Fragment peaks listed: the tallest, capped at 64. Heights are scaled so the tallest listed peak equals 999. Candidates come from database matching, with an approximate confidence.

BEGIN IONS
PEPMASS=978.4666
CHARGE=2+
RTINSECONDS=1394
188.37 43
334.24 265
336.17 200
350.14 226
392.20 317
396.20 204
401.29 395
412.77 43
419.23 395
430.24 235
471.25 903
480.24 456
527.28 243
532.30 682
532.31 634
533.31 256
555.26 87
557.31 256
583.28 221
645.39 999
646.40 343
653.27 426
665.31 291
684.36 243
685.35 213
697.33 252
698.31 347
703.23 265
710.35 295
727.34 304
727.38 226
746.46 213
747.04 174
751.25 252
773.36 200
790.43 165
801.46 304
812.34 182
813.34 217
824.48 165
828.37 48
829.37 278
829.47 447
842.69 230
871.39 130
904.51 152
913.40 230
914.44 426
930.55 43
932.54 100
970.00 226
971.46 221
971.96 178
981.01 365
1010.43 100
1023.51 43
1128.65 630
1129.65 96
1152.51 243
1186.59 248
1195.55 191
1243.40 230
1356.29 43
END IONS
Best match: MGFYTNNPTWVILDER (prob. 99%)
Modifications: none
Calculated mass: 1954.9247 Da
Explained intensity: 31%
Bond coverage: 6 of 15
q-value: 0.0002
Measured neutral mass: 1954.919 Da
Ions assigned: 336.17 -> b3; 419.23 -> y3; 471.25 -> a4; 532.30 -> y4; 583.28 -> b5-NH3; 645.39 -> y5; 646.40 -> y5 iso1; 697.33 -> b6-NH3; 727.38 -> y6-NH3; 828.37 -> b7; 930.55 -> y7; 1128.65 -> y9; 1129.65 -> y9 iso1; 1195.55 -> b10-NH3

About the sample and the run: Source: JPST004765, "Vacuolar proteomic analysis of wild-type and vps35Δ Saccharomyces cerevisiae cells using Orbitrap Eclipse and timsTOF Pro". Sample source (organism): Saccharomyces cerevisiae. Experimental condition: strain: BY4741; material: isolated vacuoles; genotype: vps35 deletion; time: stationary phase. Cleaved with trypsin. Fragment masses are of low resolution, good to about 0.5 m/z.